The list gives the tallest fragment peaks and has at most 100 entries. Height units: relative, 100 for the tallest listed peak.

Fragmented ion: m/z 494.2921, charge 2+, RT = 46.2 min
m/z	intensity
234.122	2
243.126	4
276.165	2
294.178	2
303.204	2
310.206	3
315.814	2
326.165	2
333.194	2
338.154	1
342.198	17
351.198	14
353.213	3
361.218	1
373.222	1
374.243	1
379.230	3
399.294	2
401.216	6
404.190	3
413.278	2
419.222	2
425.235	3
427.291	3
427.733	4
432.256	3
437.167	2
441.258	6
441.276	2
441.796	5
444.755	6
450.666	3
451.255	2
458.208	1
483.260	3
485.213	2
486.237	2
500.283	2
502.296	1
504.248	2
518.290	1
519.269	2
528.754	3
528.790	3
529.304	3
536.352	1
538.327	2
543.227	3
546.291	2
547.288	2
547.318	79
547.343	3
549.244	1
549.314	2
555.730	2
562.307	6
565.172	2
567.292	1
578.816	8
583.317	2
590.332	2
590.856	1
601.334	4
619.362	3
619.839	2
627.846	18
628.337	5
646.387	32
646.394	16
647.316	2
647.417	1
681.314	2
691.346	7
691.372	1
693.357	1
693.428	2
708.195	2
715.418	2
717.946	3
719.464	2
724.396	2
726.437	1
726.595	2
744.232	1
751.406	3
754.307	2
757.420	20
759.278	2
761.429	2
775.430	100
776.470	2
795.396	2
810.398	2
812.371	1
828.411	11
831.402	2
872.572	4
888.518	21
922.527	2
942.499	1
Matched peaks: y2 (294.178), y3 (351.198), y5 (547.318), y6 (646.394), y7 (775.430), y8 (888.518), y8²⁺ (444.755), b3 (342.198), b4 (441.276), b5 (538.327), y4-H2O (432.256), y7-H2O (757.420), internal-VPVG (353.213), internal-PVGF (401.216), internal-EVPV (425.235)
Ranking:
1. VIEVPVGFK (moderate, 70%)
2. LVEVPVGFK (very low, 30%)
The fragments do not clearly separate these candidates.
Precursor neutral mass: 986.570 Da

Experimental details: Digestion was done with trypsin.